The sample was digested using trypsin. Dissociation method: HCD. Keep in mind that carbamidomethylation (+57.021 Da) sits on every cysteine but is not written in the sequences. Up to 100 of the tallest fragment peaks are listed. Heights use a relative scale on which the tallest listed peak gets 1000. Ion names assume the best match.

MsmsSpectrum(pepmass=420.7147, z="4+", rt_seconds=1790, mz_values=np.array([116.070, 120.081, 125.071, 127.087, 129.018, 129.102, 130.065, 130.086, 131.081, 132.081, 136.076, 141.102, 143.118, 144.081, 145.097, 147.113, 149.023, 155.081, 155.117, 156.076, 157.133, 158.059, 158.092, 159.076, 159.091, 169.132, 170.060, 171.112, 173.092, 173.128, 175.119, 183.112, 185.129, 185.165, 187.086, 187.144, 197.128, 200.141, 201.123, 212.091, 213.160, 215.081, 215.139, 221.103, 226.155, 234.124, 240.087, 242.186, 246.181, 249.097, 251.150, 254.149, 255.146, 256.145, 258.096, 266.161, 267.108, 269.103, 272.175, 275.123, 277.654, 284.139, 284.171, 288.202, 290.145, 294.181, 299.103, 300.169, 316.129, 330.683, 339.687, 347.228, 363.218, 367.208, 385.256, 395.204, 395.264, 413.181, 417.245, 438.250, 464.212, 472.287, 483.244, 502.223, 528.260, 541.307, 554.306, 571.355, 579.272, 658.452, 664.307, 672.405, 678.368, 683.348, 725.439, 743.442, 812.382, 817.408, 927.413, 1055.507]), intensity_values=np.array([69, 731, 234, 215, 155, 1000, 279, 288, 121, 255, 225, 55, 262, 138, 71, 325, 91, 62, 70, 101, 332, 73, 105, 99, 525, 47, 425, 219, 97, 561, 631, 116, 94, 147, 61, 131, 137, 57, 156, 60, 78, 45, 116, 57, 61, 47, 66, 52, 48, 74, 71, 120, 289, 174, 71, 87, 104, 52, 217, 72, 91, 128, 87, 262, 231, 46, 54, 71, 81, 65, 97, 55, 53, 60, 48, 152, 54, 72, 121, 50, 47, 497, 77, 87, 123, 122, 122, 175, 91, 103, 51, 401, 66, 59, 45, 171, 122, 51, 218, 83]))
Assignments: 158.092 [y(1)-NH3], 159.091 [W immonium], 169.132 [a(2)], 175.119 [y(1)], 197.128 [b(2)], 277.654 [y(4)^2+], 288.202 [y(2)], 417.245 [y(3)], 464.212 [y(7)^2+], 528.260 [y(8)^2+], 554.306 [y(4)], 683.348 [y(5)], 812.382 [y(6)], 927.413 [y(7)], 1055.507 [y(8)]
Candidate peptides:
- VPWEIKDEEHEIR [99%]
Mods: none | Chemical formula: C75H114N20O24 | Theoretical neutral mass: 1678.8315 Da | Mass error: -1.1 ppm | Explained intensity: 18% | Bond coverage: 9 of 12 | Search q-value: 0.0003 | Observed mass: 1678.830 Da | Residues whose order the peaks leave open: V1-P2, W3-I5